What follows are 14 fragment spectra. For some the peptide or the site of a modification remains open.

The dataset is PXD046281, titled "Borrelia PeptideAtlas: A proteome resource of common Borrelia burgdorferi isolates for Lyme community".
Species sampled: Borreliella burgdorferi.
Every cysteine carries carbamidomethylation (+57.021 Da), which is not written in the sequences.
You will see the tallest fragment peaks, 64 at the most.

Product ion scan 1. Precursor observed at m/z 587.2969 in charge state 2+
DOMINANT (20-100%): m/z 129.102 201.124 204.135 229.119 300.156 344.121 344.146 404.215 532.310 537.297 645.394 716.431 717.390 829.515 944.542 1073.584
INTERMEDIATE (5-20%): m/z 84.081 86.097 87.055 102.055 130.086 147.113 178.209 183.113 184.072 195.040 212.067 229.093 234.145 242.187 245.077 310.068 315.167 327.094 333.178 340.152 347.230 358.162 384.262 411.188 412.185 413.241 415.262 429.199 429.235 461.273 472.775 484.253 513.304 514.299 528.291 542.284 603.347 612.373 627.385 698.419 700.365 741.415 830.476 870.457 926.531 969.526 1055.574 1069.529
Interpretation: no confident match

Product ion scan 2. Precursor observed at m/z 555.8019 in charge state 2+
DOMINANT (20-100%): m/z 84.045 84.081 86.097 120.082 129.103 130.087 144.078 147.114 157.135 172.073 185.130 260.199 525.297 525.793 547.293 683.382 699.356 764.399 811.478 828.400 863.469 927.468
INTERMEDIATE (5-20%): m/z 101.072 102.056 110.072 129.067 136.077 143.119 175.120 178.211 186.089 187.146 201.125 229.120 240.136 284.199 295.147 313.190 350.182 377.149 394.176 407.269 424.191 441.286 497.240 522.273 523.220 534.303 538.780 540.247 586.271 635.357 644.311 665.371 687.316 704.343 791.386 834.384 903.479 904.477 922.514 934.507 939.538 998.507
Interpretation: [Acetyl]-QQKEFFLK via the M+1 peak
Est. probability: 85%
Competing matches: anything else [15%]
Peak labels: 84.045 E-H2O immonium, 84.081 K-NH3 immonium, 86.097 L/I immonium, 101.072 Q immonium, 102.056 E immonium, 120.082 F immonium, 129.103 y1-H2O, 130.087 y1-NH3, 147.114 y1, 260.199 y2, 407.269 y3, 424.191 int EFF, 665.371 y5-H2O, 683.382 y5, 811.478 y6, 922.514 y7-NH3, 939.538 y7

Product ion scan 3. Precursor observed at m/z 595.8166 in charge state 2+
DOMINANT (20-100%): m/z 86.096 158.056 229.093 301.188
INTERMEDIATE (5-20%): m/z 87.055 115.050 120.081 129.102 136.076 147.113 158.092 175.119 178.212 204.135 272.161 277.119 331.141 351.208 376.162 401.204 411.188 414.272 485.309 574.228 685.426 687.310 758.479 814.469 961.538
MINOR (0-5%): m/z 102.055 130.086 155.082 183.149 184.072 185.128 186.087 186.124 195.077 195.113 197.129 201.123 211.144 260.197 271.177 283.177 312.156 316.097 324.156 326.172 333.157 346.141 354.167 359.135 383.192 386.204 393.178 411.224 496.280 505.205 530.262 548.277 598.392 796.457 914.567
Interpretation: no confident match

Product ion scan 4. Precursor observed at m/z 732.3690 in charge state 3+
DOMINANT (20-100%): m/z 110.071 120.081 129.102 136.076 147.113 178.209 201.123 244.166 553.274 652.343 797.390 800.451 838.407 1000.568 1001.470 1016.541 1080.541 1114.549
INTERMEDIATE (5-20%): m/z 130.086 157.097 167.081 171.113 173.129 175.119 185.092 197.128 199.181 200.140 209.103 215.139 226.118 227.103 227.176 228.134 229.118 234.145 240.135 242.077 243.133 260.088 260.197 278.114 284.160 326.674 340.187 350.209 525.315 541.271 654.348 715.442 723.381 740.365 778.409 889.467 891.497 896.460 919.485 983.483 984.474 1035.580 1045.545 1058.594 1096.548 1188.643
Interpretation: HASTVGVADYLPSVGGFLM[Oxidation]EK via the M+1 peak
Est. probability: 99%
Competing matches: none
Peak labels: 110.071 H immonium, 120.081 F immonium, 129.102 y1-H2O, 130.086 y1-NH3, 136.076 Y immonium, 147.113 y1, 157.097 int VG, 167.081 int PS-H2O, 171.113 int VA, 173.129 int TV-CO, 185.092 int PS, 201.123 int TV, 209.103 b2, 228.134 int GVA, 284.160 int PSV, 326.674 b7^2, 553.274 b6, 652.343 b7, 723.381 b8, 740.365 y6, 797.390 y7, 838.407 b9, 896.460 y8, 919.485 y9-CH4SO, 983.483 y9, 984.474 y9 iso1, 1001.470 b10, 1016.541 y10-CH4SO, 1080.541 y10, 1096.548 b11-H2O, 1114.549 b11

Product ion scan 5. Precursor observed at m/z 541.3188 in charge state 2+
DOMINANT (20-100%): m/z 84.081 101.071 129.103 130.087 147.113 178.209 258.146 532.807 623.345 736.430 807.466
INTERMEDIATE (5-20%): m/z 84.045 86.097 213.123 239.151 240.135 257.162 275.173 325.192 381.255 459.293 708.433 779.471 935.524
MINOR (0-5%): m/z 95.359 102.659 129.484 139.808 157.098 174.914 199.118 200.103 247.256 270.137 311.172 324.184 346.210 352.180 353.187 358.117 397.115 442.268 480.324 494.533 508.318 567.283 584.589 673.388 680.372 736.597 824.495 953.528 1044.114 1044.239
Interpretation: no peptide assigned

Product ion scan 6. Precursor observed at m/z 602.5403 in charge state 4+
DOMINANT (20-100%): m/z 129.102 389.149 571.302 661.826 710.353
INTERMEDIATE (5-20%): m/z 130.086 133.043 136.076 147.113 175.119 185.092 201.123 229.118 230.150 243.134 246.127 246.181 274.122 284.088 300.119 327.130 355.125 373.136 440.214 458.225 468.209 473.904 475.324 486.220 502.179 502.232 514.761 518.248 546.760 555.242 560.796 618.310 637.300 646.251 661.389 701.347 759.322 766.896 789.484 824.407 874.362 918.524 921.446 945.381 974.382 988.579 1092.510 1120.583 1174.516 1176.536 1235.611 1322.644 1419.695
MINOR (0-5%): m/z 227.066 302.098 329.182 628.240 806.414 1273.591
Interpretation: EDGAICIDLPSDSDEKADTKVK via the M+1 peak
Est. probability: 99%
Competing matches: none
Peak labels: 129.102 y1-H2O, 130.086 y1-NH3, 133.043 C(cam) immonium, 147.113 y1, 185.092 int PS, 201.123 int ID-CO, 227.066 b2-H2O, 229.118 int ID, 230.150 int TK, 246.127 int IC-CO, 246.181 y2, 274.122 int IC, 284.088 b3-H2O, 300.119 int PSD, 302.098 b3, 329.182 int EKA, 355.125 b4-H2O, 373.136 b4, 389.149 int CID, 458.225 a5, 468.209 b5-H2O, 473.904 y13^3, 475.324 y4, 486.220 b5, 502.179 int PSDSD, 502.232 int ICID, 560.796 y10^2, 618.310 y11^2, 628.240 b6-H2O, 646.251 b6, 661.389 y6, 661.826 y12^2, 701.347 y13-H2O^2, 710.353 y13^2, 766.896 y14^2, 789.484 y7, 824.407 y15^2, 874.362 b8, 918.524 y8, 1120.583 y10, 1235.611 y11, 1322.644 y12, 1419.695 y13

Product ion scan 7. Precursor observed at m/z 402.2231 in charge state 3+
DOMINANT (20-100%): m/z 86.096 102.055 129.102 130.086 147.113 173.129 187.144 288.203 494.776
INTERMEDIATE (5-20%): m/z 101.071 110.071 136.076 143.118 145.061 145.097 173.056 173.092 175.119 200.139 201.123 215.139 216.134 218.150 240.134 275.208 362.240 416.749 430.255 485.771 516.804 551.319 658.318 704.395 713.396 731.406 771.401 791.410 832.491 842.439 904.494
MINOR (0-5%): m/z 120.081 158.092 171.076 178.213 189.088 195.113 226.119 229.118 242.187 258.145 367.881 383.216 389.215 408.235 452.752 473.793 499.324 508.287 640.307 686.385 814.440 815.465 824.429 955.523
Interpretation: [Acetyl]-ESIKENVSKK via the M+1 peak
Est. probability: 99%
Competing matches: none
Peak labels: 86.096 L/I immonium, 102.055 E immonium, 129.102 y1-H2O, 130.086 y1-NH3, 147.113 y1, 275.208 y2, 362.240 y3, 408.235 y7-NH3^2, 416.749 y7^2, 516.804 y9^2, 686.385 y6-H2O, 704.395 y6, 815.465 y7-NH3, 832.491 y7

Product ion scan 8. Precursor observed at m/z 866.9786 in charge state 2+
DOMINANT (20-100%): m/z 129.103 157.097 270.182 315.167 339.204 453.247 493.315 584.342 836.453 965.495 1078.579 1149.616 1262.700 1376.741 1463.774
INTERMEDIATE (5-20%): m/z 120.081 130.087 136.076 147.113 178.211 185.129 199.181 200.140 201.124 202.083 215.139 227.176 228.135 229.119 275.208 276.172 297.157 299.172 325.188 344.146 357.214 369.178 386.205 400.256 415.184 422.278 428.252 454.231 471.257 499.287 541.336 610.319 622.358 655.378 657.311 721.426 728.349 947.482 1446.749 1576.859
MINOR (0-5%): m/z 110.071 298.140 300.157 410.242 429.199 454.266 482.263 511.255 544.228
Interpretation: [Acetyl]-ILSNLAIEDVEAFKK via the M+1 peak
Est. probability: 75%
Competing matches: [Acetyl]-ILSN[Deamidated]LAIEDVEAFKK [25%]
The extra dalton could be deamidation or an isotope peak.
Peak labels (best match): 120.081 F immonium, 129.103 y1-H2O, 130.087 y1-NH3, 147.113 y1, 185.129 int LA, 200.140 int NL-CO, 201.124 int LS, 202.083 int SN, 228.135 int NL, 229.119 int VE, 275.208 y2, 276.172 int FK, 297.157 int LSN-H2O, 299.172 int NLA, 300.157 int VEA, 315.167 int LSN, 344.146 int EDV, 386.205 int SNLA, 415.184 int DVEA, 422.278 y3, 428.252 int LSNL, 429.199 int AIED, 493.315 y4, 622.358 y5, 721.426 y6, 836.453 y7, 947.482 y8-H2O, 965.495 y8, 1078.579 y9, 1149.616 y10, 1262.700 y11, 1376.741 y12, 1446.749 y13-NH3, 1463.774 y13, 1576.859 y14

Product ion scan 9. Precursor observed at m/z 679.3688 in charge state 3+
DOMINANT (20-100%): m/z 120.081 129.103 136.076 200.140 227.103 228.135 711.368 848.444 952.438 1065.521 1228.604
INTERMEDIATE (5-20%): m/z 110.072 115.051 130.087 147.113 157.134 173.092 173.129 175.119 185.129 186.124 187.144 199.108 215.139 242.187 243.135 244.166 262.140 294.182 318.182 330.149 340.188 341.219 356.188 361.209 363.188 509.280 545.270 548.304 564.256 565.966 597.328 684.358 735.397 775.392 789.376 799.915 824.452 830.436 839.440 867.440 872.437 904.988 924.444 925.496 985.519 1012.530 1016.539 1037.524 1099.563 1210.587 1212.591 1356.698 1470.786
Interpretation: [Acetyl]-AILPELKESSTIYGKTDK via the M+1 peak
Est. probability: 99%
Competing matches: none
Peak labels: 129.103 y1-H2O, 130.087 y1-NH3, 136.076 Y immonium, 147.113 y1, 173.092 y3-H2O^2, 262.140 y2, 340.188 int LPE, 356.188 y6^2, 363.188 y3, 548.304 y5, 565.966 y15^3, 597.328 b11-H2O^2, 684.358 int PELKES, 711.368 y6, 735.397 y13^2, 799.915 y14^2, 824.452 y7, 839.440 y15-H2O^2, 848.444 y15^2, 904.988 y16^2, 925.496 y8, 1012.530 y9, 1099.563 y10, 1210.587 y11-H2O, 1228.604 y11, 1356.698 y12, 1470.786 b13-NH3

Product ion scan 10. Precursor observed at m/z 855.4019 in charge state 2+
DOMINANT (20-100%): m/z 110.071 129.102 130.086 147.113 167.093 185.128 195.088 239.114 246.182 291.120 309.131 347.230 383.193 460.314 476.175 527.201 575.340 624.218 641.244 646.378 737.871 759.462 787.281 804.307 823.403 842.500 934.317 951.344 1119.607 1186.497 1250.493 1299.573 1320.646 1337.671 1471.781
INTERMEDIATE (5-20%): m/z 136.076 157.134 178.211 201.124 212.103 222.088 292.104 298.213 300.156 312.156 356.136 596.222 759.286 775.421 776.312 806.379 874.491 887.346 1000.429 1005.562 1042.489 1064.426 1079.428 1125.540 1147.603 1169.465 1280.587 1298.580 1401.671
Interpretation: unknown

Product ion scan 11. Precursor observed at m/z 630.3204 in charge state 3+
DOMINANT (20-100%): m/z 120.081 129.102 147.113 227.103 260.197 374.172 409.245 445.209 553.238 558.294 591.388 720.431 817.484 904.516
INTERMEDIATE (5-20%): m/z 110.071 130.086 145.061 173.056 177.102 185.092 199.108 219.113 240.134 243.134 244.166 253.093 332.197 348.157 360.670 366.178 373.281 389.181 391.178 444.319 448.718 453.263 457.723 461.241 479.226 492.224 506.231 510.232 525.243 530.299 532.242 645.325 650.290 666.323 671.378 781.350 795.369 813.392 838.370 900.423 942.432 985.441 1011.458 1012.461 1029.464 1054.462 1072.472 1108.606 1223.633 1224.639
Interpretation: [Acetyl]-EKDHIDGFSPEFAIIK via the M+1 peak
Est. probability: 99%
Competing matches: none
Peak labels: 110.071 H immonium, 120.081 F immonium, 129.102 y1-H2O, 130.086 y1-NH3, 145.061 int DG-CO, 147.113 y1, 173.056 int DG, 185.092 int SP, 199.108 int PE-CO, 219.113 int FA, 227.103 int PE, 253.093 int DH, 260.197 y2, 332.197 int FAI, 348.157 int EFA, 366.178 int DHI, 373.281 y3, 374.172 int PEF, 389.181 int GFSP, 409.245 y7^2, 444.319 y4, 445.209 int PEFA, 461.241 int EFAI, 558.294 int PEFAI, 591.388 y5, 671.378 int PEFAII, 720.431 y6, 817.484 y7, 904.516 y8, 1108.606 y10, 1223.633 y11, 1224.639 y11 iso1

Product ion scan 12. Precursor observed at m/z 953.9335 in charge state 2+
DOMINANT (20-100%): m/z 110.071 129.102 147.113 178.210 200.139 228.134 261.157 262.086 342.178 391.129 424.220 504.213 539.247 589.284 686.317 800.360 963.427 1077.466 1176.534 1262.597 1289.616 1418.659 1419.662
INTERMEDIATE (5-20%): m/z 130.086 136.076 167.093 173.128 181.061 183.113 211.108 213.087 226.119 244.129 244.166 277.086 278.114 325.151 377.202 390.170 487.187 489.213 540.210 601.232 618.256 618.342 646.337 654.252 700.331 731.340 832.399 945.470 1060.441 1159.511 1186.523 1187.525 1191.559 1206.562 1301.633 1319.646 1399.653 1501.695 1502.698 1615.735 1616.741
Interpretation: NLNM[Oxidation]EIVNYNFDYNK
Est. probability: 99%
Competing matches: none
Peak labels: 129.102 y1-H2O, 130.086 y1-NH3, 136.076 Y immonium, 147.113 y1, 200.139 a2, 211.108 b2-NH3, 228.134 b2, 244.129 y2-NH3, 261.157 y2, 262.086 int NM[Oxidation], 277.086 int M[Oxidation]E, 278.114 int NY, 325.151 b3-NH3, 342.178 b3, 390.170 int M[Oxidation]EI, 391.129 int NM[Oxidation]E, 424.220 y3, 489.213 b4, 504.213 int LNM[Oxidation]E, 539.247 y4, 540.210 int YNFD, 601.232 b5-NH3, 618.256 b5, 686.317 y5, 731.340 b6, 800.360 y6, 963.427 y7, 1060.441 y8-NH3, 1077.466 y8, 1159.511 y9-NH3, 1176.534 y9, 1289.616 y10, 1418.659 y11, 1419.662 b12-CH4SO, 1501.695 y12-CH4SO, 1502.698 y12-CH4SO iso1, 1615.735 y13-CH4SO, 1616.741 y13-CH4SO iso1

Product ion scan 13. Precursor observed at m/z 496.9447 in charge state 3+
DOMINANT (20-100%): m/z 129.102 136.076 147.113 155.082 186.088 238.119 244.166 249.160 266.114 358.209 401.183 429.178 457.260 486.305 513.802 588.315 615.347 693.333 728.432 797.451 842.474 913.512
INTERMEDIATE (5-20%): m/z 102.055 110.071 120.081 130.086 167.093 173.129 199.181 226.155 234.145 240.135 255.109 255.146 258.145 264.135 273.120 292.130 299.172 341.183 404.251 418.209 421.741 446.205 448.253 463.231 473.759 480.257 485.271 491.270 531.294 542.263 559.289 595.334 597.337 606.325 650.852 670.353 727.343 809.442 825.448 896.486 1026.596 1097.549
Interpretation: unknown

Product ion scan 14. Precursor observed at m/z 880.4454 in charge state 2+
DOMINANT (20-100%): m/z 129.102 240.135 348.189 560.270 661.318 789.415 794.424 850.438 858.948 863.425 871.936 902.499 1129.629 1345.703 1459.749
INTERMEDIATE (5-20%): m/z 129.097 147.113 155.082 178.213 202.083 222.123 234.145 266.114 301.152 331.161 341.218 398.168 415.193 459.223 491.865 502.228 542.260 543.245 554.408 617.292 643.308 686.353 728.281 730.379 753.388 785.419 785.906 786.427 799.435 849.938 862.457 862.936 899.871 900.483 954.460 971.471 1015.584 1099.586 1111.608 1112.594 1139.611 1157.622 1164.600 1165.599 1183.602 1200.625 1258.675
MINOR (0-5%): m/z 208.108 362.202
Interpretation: [Acetyl]-EKN[Deamidated]SENILKTPDNSK
Est. probability: 75%
Competing matches: [Acetyl]-EKNSENILKTPDNSK via the M+1 peak [15%]
The extra dalton could be deamidation or an isotope peak.
Peak labels (best match): 129.102 y1-H2O, 147.113 y1, 202.083 int NS, 234.145 y2, 331.161 y3-NH3, 341.218 int NIL, 348.189 y3, 542.260 y5-H2O, 543.245 y5-NH3, 560.270 y5, 643.308 y6-H2O, 661.318 y6, 728.281 b6-NH3, 785.906 y14-H2O^2, 789.415 y7, 871.936 parent-NH3^2, 902.499 y8, 954.460 b8-NH3, 971.471 b8, 1015.584 y9, 1099.586 b9, 1111.608 y10-H2O, 1112.594 y10-NH3, 1129.629 y10, 1183.602 b10-NH3, 1200.625 b10, 1258.675 y11, 1345.703 y12